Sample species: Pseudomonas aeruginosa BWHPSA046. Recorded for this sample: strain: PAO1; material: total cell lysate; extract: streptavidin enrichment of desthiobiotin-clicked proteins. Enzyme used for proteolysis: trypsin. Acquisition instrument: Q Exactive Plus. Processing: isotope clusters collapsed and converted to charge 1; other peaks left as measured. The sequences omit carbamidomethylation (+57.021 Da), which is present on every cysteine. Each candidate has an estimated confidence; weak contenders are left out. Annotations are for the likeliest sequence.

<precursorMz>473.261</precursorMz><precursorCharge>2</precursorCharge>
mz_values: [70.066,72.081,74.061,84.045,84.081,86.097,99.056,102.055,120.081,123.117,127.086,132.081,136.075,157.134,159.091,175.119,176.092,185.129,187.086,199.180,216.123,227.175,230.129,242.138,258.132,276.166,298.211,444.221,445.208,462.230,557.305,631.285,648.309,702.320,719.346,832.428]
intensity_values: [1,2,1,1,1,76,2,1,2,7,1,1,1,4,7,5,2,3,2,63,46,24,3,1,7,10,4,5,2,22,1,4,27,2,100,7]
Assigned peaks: y1 +R 175.119; y2 +T 276.166; y4 +GE 462.230; y5 +W 648.309; y6 +A 719.346; y7 +I 832.428; b2 +LI 227.175; b3 +A 298.211; y4-H2O 444.221; y4-NH3 445.208; y5-NH3 631.285; y6-NH3 702.320; a2 199.180; internal-IA-CO 157.134; internal-IA 185.129; immonium T 74.061; immonium E-H2O 84.045; immonium L/I 86.097; immonium E 102.055; immonium W 159.091
Candidates: {"LIAWGETR": 0.99}
Modifications: none | Formula: C43H68N12O12 | Bonds covered: 6 of 7 | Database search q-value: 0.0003 | Neutral mass: 944.507 Da